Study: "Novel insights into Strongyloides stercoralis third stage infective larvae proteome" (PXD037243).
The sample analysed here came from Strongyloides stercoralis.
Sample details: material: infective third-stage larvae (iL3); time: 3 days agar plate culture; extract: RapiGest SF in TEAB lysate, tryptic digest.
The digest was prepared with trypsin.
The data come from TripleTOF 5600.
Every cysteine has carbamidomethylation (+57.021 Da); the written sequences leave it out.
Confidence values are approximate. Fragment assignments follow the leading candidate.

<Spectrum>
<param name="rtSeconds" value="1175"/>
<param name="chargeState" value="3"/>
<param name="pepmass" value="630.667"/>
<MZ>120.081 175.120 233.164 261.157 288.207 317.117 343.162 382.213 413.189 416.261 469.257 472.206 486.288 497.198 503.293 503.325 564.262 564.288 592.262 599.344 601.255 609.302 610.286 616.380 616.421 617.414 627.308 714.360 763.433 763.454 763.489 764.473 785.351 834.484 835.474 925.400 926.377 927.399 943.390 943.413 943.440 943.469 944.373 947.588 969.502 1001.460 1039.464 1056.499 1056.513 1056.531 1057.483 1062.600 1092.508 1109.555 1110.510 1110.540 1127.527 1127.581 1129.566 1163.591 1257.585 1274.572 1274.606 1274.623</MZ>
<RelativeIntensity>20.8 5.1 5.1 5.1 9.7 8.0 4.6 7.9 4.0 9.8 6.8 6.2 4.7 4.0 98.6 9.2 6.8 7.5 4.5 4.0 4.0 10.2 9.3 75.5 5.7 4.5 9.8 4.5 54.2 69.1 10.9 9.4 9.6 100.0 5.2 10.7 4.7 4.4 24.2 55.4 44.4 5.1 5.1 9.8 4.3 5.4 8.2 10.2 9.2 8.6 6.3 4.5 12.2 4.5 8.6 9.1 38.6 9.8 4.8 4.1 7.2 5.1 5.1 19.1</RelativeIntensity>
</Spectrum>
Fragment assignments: y1 +R = 175.120, y2 +L = 288.207, y3 +Q = 416.261, y4 +S = 503.293, y5 +L = 616.380, y6 +F = 763.454, y7 +A = 834.484, y9 +DL = 1062.600, b4 = 343.162, b7 +GNL = 627.308, b10 +SND = 943.413, b11 +L = 1056.499, b12 +A = 1127.527, b13 +F = 1274.606, y5-NH3 = 599.344, b6-NH3 = 497.198, b7-H2O = 609.302, b7-NH3 = 610.286, b10-H2O = 925.400, b10-NH3 = 926.377, b11-NH3 = 1039.464, b12-NH3 = 1110.510, b13-NH3 = 1257.585, Imm-F = 120.081
Proposed peptides:
* TGPSGNLSNDLAFLSQLR, confident
Modifications: none; Elemental formula: C81H132N24O28; Theoretical neutral mass: 1888.9643 Da; Intensity explained: 61%; Cleavages seen: 11 of 17; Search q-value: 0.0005; From protein: Major antigen (A0A0K0ES28); Position in protein: 525-542; Precursor neutral mass: 1888.979 Da